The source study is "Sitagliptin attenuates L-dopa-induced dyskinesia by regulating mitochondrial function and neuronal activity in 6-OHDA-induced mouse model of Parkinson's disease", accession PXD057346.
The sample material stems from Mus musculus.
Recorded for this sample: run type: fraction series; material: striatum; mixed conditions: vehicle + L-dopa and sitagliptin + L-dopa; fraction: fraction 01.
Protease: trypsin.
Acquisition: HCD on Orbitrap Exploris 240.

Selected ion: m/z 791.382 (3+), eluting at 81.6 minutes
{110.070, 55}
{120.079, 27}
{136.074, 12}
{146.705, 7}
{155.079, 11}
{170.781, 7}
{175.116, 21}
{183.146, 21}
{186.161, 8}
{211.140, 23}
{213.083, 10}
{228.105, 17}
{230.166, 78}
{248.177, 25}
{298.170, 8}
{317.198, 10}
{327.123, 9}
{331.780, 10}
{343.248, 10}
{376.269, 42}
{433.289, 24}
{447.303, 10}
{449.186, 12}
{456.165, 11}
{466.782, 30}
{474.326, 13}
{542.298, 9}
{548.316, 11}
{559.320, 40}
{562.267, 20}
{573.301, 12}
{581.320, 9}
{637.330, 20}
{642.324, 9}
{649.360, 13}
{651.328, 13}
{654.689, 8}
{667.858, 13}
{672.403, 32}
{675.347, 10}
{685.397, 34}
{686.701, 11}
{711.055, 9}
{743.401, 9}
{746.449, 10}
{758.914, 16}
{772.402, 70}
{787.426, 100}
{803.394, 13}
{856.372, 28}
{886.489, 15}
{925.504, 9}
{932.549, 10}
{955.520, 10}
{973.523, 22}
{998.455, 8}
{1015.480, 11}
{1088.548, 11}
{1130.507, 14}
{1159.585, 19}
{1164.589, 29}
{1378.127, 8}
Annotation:
- y_1, 175.116
- tag ion, 230.166
- b_1, 317.198
- int PDN, 327.123
- y_3, 449.186
- int PDNE, 456.165
- b_3, 559.320
- y_4, 562.267
- b_4, 672.403
- y_5, 675.347
- y_6, 772.402
- b_5, 787.426
- b_6, 886.489
- b_7-H2O, 955.520
- b_7, 973.523
- y_8-NH3, 998.455
- y_8, 1015.480
- b_8, 1088.548
- y_9, 1130.507
Candidate peptides: {"[TMT6plex]-SIELDVSDGPDNEPILC[Carbamidomethyl]NR": "99%"}
PTMs: a TMT 6/10/11-plex tag on the N-terminus and carbamidomethylation on C17 | Explained intensity: 42% | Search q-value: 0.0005 | Species: Mus musculus | Residues the ladder does not order: I2-E3, G9-P10, N12-E13, C17-N18